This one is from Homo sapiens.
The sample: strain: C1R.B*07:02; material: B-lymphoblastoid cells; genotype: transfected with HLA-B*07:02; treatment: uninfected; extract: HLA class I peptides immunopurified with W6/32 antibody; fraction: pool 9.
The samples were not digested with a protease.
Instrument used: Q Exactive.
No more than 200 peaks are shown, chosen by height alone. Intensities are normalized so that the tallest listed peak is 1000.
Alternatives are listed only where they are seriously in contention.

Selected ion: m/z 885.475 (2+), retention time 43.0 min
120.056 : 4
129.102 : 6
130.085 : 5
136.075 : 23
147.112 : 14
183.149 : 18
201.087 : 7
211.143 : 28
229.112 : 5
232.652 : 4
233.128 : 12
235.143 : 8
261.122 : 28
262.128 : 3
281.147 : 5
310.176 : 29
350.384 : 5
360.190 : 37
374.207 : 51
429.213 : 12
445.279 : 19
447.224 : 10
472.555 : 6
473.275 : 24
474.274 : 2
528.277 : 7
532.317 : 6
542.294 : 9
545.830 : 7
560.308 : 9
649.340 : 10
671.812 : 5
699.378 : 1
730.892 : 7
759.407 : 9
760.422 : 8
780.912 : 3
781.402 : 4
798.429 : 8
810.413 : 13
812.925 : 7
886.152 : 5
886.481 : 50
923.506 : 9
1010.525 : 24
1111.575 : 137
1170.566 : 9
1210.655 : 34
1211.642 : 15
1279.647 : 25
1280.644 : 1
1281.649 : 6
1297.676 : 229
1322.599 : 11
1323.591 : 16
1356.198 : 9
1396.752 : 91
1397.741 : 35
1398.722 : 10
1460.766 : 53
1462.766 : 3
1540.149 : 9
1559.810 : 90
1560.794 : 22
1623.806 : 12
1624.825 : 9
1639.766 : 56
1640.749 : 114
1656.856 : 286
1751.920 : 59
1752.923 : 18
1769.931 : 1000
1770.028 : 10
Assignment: LPYVSVTSLRSQEYK
Estimated confidence: 0.99
Share of listed intensity explained: 80% | Bonds covered: 10 of 14 | Protein: Sorting nexin-17 (SNX17, Q15036) | Position in protein: 184-198 | Precursor neutral mass: 1768.935 Da
Annotation: 147.112 (y1); 310.176 (y2); 810.413 (y6); 1010.525 (y8); 1111.575 (y9); 1210.655 (y10); 1297.676 (y11); 649.340 (y11 2+); 1396.752 (y12); 1559.810 (y13); 1656.856 (y14); 211.143 (b2); 374.207 (b3); 473.275 (b4); 560.308 (b5); 760.422 (b7); 1460.766 (b13); 730.892 (b13 2+); 129.102 (y1-H2O); 130.085 (y1-NH3); 1279.647 (y11-H2O); 542.294 (b5-H2O); 183.149 (a2); 445.279 (a4); 1769.931 (parent); 233.128 (int. PY-CO); 261.122 (int. PY); 360.190 (int. PYV); 447.224 (int. PYVS); 136.075 (imm. Y); 262.128 (int. PY iso1); 474.274 (b4 iso1); 1280.644 (y11-H2O iso1)